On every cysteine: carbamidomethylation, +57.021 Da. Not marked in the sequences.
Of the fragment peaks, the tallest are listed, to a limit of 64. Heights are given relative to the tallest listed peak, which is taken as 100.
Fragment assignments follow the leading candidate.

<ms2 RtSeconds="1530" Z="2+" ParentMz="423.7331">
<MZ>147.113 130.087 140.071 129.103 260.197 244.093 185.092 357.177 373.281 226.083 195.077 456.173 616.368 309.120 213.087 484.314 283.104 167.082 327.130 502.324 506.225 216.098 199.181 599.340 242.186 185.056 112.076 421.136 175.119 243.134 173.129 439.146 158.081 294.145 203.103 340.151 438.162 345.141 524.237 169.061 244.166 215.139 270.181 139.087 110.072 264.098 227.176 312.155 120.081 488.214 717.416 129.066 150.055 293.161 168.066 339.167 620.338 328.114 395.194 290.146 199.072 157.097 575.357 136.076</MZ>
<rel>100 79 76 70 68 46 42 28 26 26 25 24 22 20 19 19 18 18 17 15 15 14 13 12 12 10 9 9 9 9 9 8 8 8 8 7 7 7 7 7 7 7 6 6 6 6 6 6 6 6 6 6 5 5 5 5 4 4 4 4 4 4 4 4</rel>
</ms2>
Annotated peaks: y1 147.113, y1-17 130.087, y1-18 129.103, y2 260.197, NEL internal 357.177, y3 373.281, b4-18 456.173, y5 616.368, b2-18 213.087, y4-18 484.314, b3-18 327.130, y4 502.324, y5-17 599.340, y2-18 242.186, a2 203.103, b3 345.141, y6 717.416, NEL-18 internal 339.167, b3-17 328.114
Interpretation: ETNELLK (prob. 0.99)
Calculated mass: 845.4494 Da; Matched intensity: 50%; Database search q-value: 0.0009; Protein: Syntaxin-12 (Stx12, Q9ER00); Residues: 76-82; Measured neutral mass: 845.452 Da

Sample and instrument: Species of origin: Mus musculus. The sample: strain: C57BL/6J; material: isolated lung alveolar type 2 cells; genotype: Sftpc I73T knock-in with Emc3 deletion in AT2 cells (I73T/CreERT;Emc3 flox/flox). The protein sample was treated with trypsin for digestion. The instrument in this experiment was Q Exactive HF; ions were fragmented by HCD.